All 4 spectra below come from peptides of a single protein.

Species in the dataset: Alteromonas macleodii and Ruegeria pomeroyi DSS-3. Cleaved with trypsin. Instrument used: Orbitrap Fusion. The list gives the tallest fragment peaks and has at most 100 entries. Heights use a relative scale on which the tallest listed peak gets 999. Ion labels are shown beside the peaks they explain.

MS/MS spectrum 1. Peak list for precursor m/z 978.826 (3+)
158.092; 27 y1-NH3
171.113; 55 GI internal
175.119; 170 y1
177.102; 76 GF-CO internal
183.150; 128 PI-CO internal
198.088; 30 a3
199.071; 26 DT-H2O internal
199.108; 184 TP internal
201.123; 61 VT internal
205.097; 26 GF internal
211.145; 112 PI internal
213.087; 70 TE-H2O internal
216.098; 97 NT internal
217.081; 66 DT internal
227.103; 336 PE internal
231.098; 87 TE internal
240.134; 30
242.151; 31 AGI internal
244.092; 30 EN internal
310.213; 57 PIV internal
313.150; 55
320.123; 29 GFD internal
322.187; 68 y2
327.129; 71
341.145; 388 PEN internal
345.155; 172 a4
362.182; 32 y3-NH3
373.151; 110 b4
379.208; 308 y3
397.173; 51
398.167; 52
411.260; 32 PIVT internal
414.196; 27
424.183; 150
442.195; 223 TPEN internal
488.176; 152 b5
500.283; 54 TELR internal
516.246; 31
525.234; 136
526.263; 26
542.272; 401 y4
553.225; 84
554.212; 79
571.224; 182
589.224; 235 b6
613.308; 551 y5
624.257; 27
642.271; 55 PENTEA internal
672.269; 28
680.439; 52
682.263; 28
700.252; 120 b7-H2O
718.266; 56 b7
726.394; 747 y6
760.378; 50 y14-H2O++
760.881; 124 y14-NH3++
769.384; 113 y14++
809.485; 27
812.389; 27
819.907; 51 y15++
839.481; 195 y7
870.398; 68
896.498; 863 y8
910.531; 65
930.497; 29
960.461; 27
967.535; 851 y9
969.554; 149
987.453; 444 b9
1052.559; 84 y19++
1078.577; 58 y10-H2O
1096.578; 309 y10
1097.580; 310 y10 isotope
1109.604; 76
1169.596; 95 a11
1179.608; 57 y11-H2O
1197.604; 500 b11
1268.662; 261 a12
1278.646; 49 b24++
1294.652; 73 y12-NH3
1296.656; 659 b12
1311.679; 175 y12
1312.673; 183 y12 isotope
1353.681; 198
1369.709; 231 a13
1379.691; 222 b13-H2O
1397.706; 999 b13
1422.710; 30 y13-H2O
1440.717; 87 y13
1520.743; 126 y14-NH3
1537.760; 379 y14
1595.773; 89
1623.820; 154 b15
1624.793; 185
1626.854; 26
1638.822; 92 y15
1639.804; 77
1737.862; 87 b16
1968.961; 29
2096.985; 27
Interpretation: (pyro)-QGGFDTELRPIVTPENTEAGILAYGFR
Confidence in the match: 0.99
Competing matches: -

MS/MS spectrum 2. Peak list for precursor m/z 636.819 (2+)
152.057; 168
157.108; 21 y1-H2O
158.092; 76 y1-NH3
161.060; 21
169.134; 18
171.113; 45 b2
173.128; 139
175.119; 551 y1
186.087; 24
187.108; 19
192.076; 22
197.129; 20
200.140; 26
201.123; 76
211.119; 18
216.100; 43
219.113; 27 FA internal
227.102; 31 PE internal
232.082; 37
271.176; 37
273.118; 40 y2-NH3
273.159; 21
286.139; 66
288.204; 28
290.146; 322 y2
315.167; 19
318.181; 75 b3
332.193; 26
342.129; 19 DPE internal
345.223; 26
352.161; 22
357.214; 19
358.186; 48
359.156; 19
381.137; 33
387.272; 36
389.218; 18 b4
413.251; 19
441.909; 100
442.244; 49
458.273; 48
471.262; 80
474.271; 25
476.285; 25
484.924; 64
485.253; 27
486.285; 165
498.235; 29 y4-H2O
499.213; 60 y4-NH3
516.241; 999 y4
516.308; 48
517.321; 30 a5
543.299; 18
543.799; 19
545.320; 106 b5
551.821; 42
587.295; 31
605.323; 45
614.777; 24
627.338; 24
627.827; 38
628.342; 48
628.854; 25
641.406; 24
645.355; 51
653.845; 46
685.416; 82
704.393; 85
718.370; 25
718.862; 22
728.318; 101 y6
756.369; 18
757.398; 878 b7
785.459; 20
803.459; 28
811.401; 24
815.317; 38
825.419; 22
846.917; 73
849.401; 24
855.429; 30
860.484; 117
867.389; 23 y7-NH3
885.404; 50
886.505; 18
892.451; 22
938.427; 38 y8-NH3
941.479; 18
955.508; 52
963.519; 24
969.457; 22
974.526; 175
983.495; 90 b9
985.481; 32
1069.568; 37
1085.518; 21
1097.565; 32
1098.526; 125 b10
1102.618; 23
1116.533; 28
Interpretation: GLFARPDPEDR
Confidence in the match: 0.99
Competing matches: -

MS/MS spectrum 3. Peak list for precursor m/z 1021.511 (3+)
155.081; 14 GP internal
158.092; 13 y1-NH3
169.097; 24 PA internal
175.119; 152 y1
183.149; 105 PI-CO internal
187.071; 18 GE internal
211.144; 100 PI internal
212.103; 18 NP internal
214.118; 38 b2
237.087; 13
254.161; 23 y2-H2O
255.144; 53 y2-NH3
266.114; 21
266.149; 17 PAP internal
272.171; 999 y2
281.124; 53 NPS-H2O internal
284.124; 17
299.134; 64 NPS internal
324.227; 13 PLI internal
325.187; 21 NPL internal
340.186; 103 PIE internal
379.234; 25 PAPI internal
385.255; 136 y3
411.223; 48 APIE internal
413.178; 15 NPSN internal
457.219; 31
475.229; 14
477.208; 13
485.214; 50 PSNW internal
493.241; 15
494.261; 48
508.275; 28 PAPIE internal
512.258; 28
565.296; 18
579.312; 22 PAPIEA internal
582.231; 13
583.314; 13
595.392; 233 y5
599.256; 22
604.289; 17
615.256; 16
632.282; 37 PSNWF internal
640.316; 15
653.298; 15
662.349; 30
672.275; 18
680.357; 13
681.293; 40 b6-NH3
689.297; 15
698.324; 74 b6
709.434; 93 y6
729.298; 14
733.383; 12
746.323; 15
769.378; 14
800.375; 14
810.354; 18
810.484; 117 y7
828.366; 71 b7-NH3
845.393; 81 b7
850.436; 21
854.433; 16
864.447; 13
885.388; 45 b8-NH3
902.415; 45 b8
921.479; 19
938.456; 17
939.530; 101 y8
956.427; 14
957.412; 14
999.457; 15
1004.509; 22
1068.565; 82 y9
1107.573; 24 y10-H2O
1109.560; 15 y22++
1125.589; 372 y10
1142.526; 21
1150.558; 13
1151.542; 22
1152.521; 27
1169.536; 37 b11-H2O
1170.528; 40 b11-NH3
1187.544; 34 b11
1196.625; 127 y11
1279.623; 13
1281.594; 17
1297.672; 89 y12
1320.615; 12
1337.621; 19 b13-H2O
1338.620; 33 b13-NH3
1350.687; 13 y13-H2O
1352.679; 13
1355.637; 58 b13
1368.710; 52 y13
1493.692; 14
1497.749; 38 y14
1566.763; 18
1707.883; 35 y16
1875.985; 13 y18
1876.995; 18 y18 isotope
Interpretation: VNPSNWFGPSTPAPIEATAGEETNPLIPR
Confidence in the match: 0.99
Competing matches: -

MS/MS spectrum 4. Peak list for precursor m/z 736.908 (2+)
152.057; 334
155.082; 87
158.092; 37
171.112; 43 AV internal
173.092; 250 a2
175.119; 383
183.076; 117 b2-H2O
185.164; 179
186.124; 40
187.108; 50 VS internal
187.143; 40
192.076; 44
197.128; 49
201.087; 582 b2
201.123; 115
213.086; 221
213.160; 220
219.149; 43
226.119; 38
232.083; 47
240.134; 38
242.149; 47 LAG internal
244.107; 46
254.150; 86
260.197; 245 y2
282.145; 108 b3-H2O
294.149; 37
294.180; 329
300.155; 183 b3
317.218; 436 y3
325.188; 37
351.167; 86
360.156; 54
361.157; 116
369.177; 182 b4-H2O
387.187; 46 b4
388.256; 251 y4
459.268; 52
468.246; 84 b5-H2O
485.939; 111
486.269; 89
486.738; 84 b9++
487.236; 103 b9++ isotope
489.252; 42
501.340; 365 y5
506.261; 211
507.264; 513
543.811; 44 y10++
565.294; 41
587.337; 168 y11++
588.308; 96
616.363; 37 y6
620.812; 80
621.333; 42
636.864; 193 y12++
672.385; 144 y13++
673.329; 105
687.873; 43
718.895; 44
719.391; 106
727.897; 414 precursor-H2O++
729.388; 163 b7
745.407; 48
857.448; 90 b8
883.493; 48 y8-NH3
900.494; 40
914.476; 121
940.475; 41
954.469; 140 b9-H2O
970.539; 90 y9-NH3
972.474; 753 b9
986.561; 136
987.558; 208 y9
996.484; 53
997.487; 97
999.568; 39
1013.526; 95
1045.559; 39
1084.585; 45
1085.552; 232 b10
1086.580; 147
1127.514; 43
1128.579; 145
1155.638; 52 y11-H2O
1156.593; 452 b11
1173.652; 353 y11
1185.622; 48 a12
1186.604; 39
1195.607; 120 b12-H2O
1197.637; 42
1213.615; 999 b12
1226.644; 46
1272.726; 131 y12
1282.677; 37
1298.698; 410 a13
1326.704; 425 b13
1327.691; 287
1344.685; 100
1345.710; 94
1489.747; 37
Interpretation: EAVSVSRQDLAGIK
Confidence in the match: 0.99
Competing matches: -

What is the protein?
Lipoprotein, putative (SPO2166, Q5LRG2, Ruegeria pomeroyi).

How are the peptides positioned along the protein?
VNPSNWFGPSTPAPIEATAGEETNPLIPR (26-54), GLFARPDPEDR (59-69), QGGFDTELRPIVTPENTEAGILAYGFR (99-125), EAVSVSRQDLAGIK (145-158).

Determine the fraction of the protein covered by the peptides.
81 of the 174 residues, or 47%.